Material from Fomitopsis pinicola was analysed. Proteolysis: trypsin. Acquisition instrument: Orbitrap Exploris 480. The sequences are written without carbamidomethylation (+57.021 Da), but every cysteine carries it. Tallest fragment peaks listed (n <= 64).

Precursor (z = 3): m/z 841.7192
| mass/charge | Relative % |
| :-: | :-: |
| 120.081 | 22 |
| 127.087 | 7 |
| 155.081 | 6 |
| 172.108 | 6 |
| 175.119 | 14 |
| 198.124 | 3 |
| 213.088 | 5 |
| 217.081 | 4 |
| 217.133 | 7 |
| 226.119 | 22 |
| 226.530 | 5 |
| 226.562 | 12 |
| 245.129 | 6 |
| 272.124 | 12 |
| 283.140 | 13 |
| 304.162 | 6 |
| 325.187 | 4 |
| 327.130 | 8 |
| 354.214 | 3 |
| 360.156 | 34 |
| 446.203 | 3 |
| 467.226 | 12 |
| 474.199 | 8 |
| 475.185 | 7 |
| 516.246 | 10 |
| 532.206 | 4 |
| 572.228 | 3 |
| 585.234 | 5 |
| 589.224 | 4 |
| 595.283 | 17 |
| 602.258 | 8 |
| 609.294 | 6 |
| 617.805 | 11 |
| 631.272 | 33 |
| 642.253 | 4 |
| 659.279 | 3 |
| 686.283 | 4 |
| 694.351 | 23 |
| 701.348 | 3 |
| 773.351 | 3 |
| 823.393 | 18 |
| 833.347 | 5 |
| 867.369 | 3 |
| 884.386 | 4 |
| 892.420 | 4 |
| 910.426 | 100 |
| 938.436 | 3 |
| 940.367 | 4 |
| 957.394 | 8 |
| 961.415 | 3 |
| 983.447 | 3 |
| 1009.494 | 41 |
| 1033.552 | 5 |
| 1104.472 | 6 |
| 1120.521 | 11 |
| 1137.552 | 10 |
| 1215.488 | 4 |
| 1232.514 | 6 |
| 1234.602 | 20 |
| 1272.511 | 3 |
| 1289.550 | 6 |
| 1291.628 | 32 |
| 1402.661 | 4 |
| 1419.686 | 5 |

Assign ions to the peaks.
120.081 is imm. F; 127.087 is internal GP-CO; 155.081 is internal GP; 175.119 is y(1)+; 198.124 is internal PQ-CO; 213.088 is internal DP; 217.081 is internal SE; 217.133 is internal PF-CO; 226.119 is internal PQ; 245.129 is internal PF; 272.124 is b(3)+; 283.140 is internal QGP; 304.162 is y(2)+; 325.187 is internal PQV; 327.130 is internal PDN; 360.156 is internal DPF; 467.226 is y(3)+; 474.199 is internal PDNF; 475.185 is internal DPFD; 516.246 is b(5)+; 595.283 is y(4)+; 602.258 is internal PDNFQ; 609.294 is y(10)-NH3++; 617.805 is y(10)++; 631.272 is b(6)+; 659.279 is internal PDNFQG; 686.283 is internal PFDPDN; 694.351 is y(5)+; 701.348 is y(12)-H2O++; 823.393 is y(6)+; 892.420 is y(7)-H2O+; 910.426 is y(7)+; 938.436 is y(16)-NH3++; 940.367 is b(9)-NH3+; 957.394 is b(9)+; 1009.494 is y(8)+; 1104.472 is b(10)+; 1120.521 is y(9)-NH3+; 1137.552 is y(9)+; 1215.488 is b(11)-NH3+; 1232.514 is b(11)+; 1234.602 is y(10)+; 1272.511 is b(12)-NH3+; 1289.550 is b(12)+; 1291.628 is y(11)+; 1402.661 is y(12)-NH3+; 1419.686 is y(12)+

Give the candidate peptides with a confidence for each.
1) VGDPFDPDNFQGPQVSEVQYER (confidence 99%)

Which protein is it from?
Aldehyde dehydrogenase (DAEQUDRAFT_751276, A0A165PPI0, Daedalea quercina), residues 331 to 352 (not unique: other genes encoding it, 1).

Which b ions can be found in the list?
b3, b5, b6, b9, b10, b11 and b12.

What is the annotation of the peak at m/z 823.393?
m/z 823.393 corresponds to y(6)+, i.e. the last 6 residues (EVQYER), charge 1+.